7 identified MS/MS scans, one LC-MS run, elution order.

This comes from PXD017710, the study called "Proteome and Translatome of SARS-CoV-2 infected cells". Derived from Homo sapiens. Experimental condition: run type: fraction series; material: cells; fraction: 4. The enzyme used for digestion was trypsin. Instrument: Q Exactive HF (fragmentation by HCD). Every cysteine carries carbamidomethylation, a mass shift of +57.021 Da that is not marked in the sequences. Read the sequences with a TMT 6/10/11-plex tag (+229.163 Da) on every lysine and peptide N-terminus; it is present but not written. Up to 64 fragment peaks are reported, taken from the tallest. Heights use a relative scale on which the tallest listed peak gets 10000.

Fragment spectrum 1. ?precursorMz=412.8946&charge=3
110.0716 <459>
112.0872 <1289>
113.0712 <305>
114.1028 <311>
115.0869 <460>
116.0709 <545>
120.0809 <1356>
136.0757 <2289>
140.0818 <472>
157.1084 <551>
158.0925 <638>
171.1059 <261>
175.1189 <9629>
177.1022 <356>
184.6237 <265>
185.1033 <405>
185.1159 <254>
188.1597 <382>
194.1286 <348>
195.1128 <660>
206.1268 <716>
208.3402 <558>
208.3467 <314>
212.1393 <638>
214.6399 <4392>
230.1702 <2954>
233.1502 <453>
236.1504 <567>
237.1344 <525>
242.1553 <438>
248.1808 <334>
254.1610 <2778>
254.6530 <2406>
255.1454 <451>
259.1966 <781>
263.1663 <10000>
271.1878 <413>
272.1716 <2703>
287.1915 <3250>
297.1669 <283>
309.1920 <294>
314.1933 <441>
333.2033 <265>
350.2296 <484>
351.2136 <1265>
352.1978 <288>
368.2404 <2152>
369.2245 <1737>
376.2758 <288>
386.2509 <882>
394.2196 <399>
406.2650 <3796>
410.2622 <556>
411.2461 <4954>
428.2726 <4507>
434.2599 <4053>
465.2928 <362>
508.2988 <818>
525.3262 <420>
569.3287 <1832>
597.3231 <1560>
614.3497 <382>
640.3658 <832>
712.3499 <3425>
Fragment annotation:
175.1189 y1
428.2726 y3
214.6399 y3^2
525.3262 y4
263.1663 y4^2
287.1915 b1
434.2599 b2
597.3231 b3
712.3499 b4
157.1084 y1-18
158.0925 y1-17
314.1933 y2-17
410.2622 y3-18
411.2461 y3-17
206.1268 y3-17^2
508.2988 y4-17
254.6530 y4-17^2
259.1966 a1
406.2650 a2
569.3287 a3
195.1128 int PP
254.1610 int PR
351.2136 int PPR
112.0872 immonium R-17
120.0809 immonium F
136.0757 immonium Y
230.1702 whole tag
Interpretation: GFYDPPRR
Confidence: 99%
Formula: C54[13C]4H86N15[15N]O14
Bonds covered: 6 of 7
Precursor neutral mass: 1235.662 Da

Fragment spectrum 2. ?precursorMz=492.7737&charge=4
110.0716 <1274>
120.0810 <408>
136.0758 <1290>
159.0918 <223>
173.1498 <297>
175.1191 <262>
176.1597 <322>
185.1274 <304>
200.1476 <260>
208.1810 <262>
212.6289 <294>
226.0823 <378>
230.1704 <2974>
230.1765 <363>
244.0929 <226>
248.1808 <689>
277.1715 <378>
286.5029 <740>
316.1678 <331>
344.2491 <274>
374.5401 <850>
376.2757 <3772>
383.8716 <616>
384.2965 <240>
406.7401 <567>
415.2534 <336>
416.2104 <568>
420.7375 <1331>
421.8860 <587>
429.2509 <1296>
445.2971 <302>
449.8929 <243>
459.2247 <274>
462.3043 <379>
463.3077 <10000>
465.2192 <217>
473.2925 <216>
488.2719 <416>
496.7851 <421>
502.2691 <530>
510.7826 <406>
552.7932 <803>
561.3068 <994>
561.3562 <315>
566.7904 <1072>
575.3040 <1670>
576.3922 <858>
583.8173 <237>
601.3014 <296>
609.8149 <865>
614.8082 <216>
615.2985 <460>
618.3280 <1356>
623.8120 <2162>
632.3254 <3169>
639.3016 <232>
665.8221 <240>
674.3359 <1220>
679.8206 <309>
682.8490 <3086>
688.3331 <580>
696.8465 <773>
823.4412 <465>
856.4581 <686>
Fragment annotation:
376.2757 y1
463.3077 y2
576.3922 y3
429.2509 b4^2
286.5029 b4^3
510.7826 b5^2
575.3040 b6^2
383.8716 b6^3
632.3254 b7^2
421.8860 b7^3
696.8465 b8^2
445.2971 y2-18
420.7375 b4-17^2
502.2691 b5-17^2
566.7904 b6-17^2
623.8120 b7-17^2
688.3331 b8-17^2
488.2719 parent-18^4
226.0823 int EN-18
244.0929 int EN
136.0758 immonium Y
159.0918 immonium W
230.1704 whole tag
Interpretation: RRWEYENELSK
Confidence: 99%
Formula: C82[13C]8H140N22[15N]2O25
Bonds covered: 7 of 10
Precursor neutral mass: 1967.066 Da

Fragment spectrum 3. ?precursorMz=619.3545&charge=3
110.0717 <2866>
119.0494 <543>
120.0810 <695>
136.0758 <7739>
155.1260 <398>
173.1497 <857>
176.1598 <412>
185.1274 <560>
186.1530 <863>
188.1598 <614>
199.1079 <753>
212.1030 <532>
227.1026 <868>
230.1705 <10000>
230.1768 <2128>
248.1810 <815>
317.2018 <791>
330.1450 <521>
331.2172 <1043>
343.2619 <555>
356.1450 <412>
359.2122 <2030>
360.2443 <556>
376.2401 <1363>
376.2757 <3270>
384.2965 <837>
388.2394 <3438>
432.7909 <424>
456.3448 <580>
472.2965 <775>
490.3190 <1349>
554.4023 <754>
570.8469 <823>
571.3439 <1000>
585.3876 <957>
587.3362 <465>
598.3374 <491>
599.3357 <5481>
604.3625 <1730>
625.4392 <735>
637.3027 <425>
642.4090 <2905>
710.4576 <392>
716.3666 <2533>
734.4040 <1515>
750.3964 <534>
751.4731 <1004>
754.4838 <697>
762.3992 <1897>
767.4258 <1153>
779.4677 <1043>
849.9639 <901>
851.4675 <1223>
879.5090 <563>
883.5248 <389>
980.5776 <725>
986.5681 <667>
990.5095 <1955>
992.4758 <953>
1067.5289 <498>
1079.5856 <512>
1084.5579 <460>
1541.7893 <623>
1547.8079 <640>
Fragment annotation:
376.2757 y1
432.7909 y3^2
570.8469 y5^2
359.2122 b1
472.2965 b2
716.3666 b4
992.4758 b6
331.2172 a1
120.0810 immonium F
230.1705 whole tag
571.3439 y5^2+i
Interpretation: ELEDFEMKK
Confidence: 90%
Formula: C75[13C]12H141N14[15N]3O24S
Bonds covered: 5 of 8
Precursor neutral mass: 1855.042 Da

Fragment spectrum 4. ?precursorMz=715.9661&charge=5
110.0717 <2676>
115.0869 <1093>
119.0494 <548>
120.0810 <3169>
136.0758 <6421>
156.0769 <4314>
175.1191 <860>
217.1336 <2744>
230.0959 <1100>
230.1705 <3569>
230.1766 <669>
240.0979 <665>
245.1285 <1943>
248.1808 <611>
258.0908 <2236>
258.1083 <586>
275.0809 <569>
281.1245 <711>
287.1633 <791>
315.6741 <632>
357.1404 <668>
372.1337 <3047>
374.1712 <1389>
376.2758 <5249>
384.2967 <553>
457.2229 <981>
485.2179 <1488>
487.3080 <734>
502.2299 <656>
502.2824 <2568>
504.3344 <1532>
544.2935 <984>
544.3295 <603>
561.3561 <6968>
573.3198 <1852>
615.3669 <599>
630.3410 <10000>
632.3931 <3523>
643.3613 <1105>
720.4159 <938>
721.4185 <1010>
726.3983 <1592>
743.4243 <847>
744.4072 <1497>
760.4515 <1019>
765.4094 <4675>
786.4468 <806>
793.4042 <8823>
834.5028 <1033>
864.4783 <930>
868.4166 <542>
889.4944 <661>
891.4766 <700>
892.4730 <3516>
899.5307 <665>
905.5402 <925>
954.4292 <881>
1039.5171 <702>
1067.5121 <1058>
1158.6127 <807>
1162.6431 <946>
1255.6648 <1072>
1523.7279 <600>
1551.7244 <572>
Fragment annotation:
376.2758 y1
504.3344 y2
561.3561 y3
632.3931 y4
760.4515 y5
889.4944 y6
502.2824 b3
573.3198 b4
630.3410 b5
793.4042 b6
892.4730 b7
487.3080 y2-17
544.3295 y3-17
615.3669 y4-17
743.4243 y5-17
765.4094 a6
864.4783 a7
217.1336 int PF-28
230.0959 int PC-28
240.0979 int EQ-18
245.1285 int PF
258.0908 int PC
258.1083 int EQ
275.0809 int CN
372.1337 int PCN
374.1712 int PFE
485.2179 int PCNI
502.2299 int PFEQ
120.0810 immonium F
136.0758 immonium Y
230.1705 whole tag
Interpretation: SGQAGYVPCNILGEARPEDAGAPFEQAGQK
Confidence: 90%
Formula: C149[13C]8H245N41[15N]2O50S
Bonds covered: 11 of 29
Precursor neutral mass: 3574.794 Da

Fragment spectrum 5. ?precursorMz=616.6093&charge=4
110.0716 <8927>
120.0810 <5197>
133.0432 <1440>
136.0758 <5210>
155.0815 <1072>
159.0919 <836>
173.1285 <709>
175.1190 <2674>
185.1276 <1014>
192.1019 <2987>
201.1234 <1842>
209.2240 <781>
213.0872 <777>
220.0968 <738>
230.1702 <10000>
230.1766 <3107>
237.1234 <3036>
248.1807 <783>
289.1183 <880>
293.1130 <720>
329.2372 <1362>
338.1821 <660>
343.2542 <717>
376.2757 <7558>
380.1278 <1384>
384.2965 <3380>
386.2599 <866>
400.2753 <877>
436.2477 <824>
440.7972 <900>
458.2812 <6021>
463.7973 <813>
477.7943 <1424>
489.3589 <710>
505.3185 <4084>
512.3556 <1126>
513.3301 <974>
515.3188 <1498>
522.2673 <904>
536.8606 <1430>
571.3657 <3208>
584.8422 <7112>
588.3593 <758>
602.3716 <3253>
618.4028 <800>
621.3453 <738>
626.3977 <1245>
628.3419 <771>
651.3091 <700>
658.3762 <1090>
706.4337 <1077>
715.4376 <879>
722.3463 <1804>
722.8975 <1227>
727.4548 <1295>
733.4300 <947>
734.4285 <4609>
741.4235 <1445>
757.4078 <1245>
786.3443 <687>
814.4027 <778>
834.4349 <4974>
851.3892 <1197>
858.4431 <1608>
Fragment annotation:
376.2757 y1
505.3185 y2
602.3716 y3
536.8606 y5^2
715.4376 y8^2
343.2542 b1
458.2812 b2
571.3657 b3
734.4285 b4
436.2477 b5^2
706.4337 y8-18^2
110.0716 immonium H
136.0758 immonium Y
230.1702 whole tag
Interpretation: IDIYHYELDIKPEK
Confidence: 99%
Formula: C107[13C]12H186N21[15N]3O31
Bonds covered: 10 of 13
Precursor neutral mass: 2462.408 Da

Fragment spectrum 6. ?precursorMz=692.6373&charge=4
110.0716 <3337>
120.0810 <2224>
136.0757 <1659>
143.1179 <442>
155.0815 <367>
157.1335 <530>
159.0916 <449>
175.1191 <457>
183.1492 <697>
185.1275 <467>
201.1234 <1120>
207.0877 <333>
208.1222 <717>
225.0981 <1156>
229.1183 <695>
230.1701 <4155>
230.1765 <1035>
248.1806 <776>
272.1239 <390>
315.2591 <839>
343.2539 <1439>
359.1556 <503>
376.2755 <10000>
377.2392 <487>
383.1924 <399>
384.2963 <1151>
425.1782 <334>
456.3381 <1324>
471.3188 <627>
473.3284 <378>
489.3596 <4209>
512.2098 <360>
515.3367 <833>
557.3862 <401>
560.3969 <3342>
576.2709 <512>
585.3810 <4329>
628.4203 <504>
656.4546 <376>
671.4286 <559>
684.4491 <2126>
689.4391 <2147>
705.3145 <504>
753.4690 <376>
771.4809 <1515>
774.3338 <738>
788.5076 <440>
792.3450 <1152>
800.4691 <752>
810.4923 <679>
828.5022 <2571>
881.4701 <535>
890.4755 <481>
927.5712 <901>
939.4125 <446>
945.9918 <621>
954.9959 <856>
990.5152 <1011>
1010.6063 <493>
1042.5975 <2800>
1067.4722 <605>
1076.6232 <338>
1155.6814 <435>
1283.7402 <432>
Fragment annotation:
376.2755 y1
489.3596 y2
560.3969 y3
689.4391 y4
788.5076 y5
343.2539 b1
456.3381 b2
585.3810 b3
684.4491 b4
771.4809 b5
828.5022 b6
927.5712 b7
1042.5975 b8
1155.6814 b9
1283.7402 b10
890.4755 b15^2
954.9959 b16^2
990.5152 b17^2
671.4286 y4-18
753.4690 b5-18
810.4923 b6-18
881.4701 b15-18^2
945.9918 b16-18^2
315.2591 a1
557.3862 a3
656.4546 a4
157.1335 int AI-28
185.1275 int AI
201.1234 int EV-28
207.0877 int SH-18
225.0981 int SH
229.1183 int EV
272.1239 int GVD
359.1556 int SGVD
425.1782 int HSEA
110.0716 immonium H
230.1701 whole tag
Interpretation: ILEVSGVDLQNASHSEAVEAIK
Confidence: 99%
Formula: C115[13C]8H205N29[15N]2O40
Bonds covered: 17 of 21
Precursor neutral mass: 2766.520 Da

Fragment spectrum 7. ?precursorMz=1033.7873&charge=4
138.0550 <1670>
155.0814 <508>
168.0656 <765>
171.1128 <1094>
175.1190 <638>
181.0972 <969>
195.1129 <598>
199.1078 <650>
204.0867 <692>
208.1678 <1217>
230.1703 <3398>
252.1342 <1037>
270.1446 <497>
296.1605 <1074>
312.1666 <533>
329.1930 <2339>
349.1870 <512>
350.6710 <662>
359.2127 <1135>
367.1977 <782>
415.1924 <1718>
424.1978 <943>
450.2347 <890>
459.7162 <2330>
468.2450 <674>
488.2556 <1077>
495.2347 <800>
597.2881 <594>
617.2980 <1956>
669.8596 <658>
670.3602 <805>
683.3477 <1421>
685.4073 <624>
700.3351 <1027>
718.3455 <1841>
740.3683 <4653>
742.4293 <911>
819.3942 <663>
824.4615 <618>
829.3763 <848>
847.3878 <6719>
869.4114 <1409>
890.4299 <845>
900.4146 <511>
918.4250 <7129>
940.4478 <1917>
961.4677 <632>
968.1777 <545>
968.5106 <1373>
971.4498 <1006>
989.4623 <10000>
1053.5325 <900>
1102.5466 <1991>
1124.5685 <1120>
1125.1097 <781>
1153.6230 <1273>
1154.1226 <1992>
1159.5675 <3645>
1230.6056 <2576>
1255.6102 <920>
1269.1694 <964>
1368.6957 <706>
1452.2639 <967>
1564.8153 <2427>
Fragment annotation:
175.1190 y1
329.1930 y3
683.3477 y7
740.3683 y8
869.4114 y9
940.4478 y10
1053.5325 y11
1124.5685 y12
1255.6102 y13
1368.6957 y14
1564.8153 y16
1125.1097 y20^2
1153.6230 y21^2
968.1777 y27^3
359.2127 b1
488.2556 b2
617.2980 b3
718.3455 b4
847.3878 b5
918.4250 b6
989.4623 b7
1102.5466 b8
1159.5675 b9
1230.6056 b10
312.1666 y3-17
700.3351 b4-18
829.3763 b5-18
900.4146 b6-18
971.4498 b7-18
819.3942 a5
890.4299 a6
961.4677 a7
155.0814 int GP
171.1128 int IG
181.0972 int PT-18
195.1129 int PP
199.1078 int PT
252.1342 int PTA-18
270.1446 int PTA
296.1605 int PPT
367.1977 int APPT
468.2450 int PPTAT
597.2881 int PPTATE
685.4073 int PETK
230.1703 whole tag
968.5106 y27^3+i
1154.1226 y21^2+i
Interpretation: EEETEAAIGAPPTATEGPETKPVLMALAEGPGAEGPR
Confidence: 99%
Formula: C173[13C]8H293N43[15N]2O62S
Bonds covered: 23 of 36
Precursor neutral mass: 4131.120 Da